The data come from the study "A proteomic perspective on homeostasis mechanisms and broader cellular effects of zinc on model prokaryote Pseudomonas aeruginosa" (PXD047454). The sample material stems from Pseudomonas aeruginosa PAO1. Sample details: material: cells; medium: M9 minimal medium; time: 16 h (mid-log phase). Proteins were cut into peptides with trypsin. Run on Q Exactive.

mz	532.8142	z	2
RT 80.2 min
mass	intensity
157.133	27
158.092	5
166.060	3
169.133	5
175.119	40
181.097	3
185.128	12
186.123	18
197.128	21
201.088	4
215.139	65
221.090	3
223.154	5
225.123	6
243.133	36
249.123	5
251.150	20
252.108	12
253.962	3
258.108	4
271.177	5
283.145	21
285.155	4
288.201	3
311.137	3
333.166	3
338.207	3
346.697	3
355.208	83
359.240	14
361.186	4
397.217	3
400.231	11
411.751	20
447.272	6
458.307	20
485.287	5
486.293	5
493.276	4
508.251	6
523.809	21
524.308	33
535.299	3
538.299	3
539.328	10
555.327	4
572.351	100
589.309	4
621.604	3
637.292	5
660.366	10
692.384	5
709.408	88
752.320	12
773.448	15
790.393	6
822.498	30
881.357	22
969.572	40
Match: ELLHNVALR (prob. 99%)
Elemental formula: C47H81N15O13; Precursor error: +0.0 ppm; Intensity explained: 68%; Cleavages seen: 7 of 8; Protein's organism: Pseudomonas aeruginosa
Identified fragments:
y1 175.119
y2 288.201
y3 359.240
y4 458.307
y5 572.351
y6 709.408
y6++ 355.208
y7 822.498
y7++ 411.751
b2 243.133
b4 493.276
y1-NH3 158.092
y2-NH3 271.177
y5-NH3 555.327
y6-NH3 692.384
y6-NH3++ 346.697
b2-H2O 225.123
b3-H2O 338.207
b5-H2O 589.309
a2 215.139
precursor-H2O++ 523.809
int AL-CO 157.133
int AL 185.128
int LH-CO 223.154
int LH 251.150
int HN 252.108
int NVA 285.155